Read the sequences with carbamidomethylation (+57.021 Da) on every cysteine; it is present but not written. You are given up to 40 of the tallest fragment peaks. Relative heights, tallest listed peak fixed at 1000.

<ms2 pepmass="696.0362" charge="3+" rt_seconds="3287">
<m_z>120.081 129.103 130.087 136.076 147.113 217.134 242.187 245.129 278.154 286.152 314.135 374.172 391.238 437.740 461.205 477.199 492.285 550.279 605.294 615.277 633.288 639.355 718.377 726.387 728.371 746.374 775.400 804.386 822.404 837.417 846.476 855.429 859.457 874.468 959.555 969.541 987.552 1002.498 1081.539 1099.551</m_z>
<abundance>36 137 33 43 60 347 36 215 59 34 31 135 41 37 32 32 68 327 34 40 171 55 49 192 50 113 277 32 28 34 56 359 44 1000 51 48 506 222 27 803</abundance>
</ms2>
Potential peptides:
1) KLPSEYGVIPFESFTLMK (99%)
Mods: none; Formula: C99H152N20O27S; Bond coverage: 13 of 17; Source protein: Chondroitin sulfate N-acetylgalactosaminyltransferase 2 (CSGALNACT2, Q8N6G5); Position in protein: 138-155; Stretches of unproven order: K1-L2, P3-Y6
Peaks accounted for:
120.081  imm. F
129.103  y1-H2O
130.087  y1-NH3
136.076  imm. Y
147.113  y1
217.134  int. PF-CO
242.187  b2
245.129  int. PF
278.154  y2
314.135  int. PSE
374.172  int. PFE
391.238  y3
437.740  b8 2+
461.205  int. PFES
477.199  int. PSEY
492.285  y4
550.279  y9 2+
633.288  int. PSEYGV
639.355  y5
718.377  b6
726.387  y6
775.400  b7
822.404  y14-NH3 2+
837.417  y7-H2O
846.476  a8
855.429  y7
874.468  b8
959.555  a9
969.541  b9-H2O
987.552  b9
1002.498  y8
1081.539  y9-H2O
1099.551  y9

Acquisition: Biological source: Homo sapiens. Fragmentation = HCD.